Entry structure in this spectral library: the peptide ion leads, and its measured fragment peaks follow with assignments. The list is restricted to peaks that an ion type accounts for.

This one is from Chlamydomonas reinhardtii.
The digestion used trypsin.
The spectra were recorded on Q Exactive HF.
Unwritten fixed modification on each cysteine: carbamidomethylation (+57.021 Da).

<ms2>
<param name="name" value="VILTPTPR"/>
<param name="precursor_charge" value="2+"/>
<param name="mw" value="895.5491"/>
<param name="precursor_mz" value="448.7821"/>
<mzs>158.0921 175.1188 185.1646 213.1595 235.6389 255.1430 272.1715 300.1530 470.2716 571.3195 666.3903 684.4051</mzs>
<intensities>2 18 16 10 2 6 3 1 28 35 22 100</intensities>
<assignment>"y1-NH3" "y1" "a2" "b2" "y4²⁺" "y2-NH3" "y2" "TPT internal" "y4" "y5" "y6-H2O" "y6"</assignment>
</ms2>
Match probability: 0.95

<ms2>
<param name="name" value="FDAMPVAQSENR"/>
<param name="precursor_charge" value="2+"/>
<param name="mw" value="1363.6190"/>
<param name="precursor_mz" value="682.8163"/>
<mzs>175.1181 197.1286 263.1019 289.1628 334.1398 704.3277 900.4498</mzs>
<intensities>2 2 8 2 10 12 100</intensities>
<assignment>"y1" "PV internal" "b2" "y2" "b3" "y6" "y8"</assignment>
</ms2>
Match probability: 0.99

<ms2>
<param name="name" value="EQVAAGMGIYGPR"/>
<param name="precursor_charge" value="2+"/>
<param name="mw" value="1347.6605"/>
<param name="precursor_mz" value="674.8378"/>
<mzs>129.0654 136.0755 158.0908 171.1123 175.1189 258.1076 339.1650 492.2521 610.3211 662.3557 850.4285 921.4586 992.4968 1091.5702</mzs>
<intensities>2 7 1 2 13 8 13 6 10 13 97 70 100 84</intensities>
<assignment>"AG internal" "immonium Y" "y1-NH3" "VA internal" "y1" "b2" "b3-H2O" "y4" "y12²⁺" "y6" "y8" "y9" "y10" "y11"</assignment>
</ms2>
Match probability: 0.99